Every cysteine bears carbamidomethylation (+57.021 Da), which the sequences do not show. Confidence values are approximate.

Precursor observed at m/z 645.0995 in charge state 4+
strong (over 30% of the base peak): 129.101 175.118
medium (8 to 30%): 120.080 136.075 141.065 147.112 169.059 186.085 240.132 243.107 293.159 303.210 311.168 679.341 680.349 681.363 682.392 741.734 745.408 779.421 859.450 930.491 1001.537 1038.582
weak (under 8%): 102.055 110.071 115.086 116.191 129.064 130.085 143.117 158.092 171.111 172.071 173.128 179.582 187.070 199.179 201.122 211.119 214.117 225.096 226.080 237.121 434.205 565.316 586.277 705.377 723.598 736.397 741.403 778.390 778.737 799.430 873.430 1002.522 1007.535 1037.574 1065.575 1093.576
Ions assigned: y1 (147.112), y2 (303.210), y6 (745.408), y7 (859.450), y8 (930.491), y9 (1001.537), y10(2+) (565.316), y19(3+) (741.403), b2 (186.085), b3 (243.107), y1-18 (129.101), y1-17 (130.085), y13-18(2+) (705.377), b2-17 (169.059), b3-18 (225.096), b3-17 (226.080), b8-17 (873.430), a2 (158.092), immonium E (102.055), immonium F (120.080), immonium Y (136.075)
Peptide: ANGITYNRFIQGLKAANVEVDRK, 90%
Modifications: none
Elemental formula: C113H185N35O34
Calculated mass: 2576.3823 Da
Error: -5.2 ppm
From protein: Large ribosomal subunit protein bL20 (rplT, O88058)
Measured neutral mass: 2576.369 Da

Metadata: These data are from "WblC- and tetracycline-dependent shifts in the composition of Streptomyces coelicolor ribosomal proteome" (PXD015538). The sample was taken from Streptomyces coelicolor A3(2). Sample conditions: strain: A3(2); material: 70S ribosome fraction; genotype: wild type; treatment: untreated. Digestion of the proteins employed trypsin. Instrument = Q Exactive; fragmentation = HCD.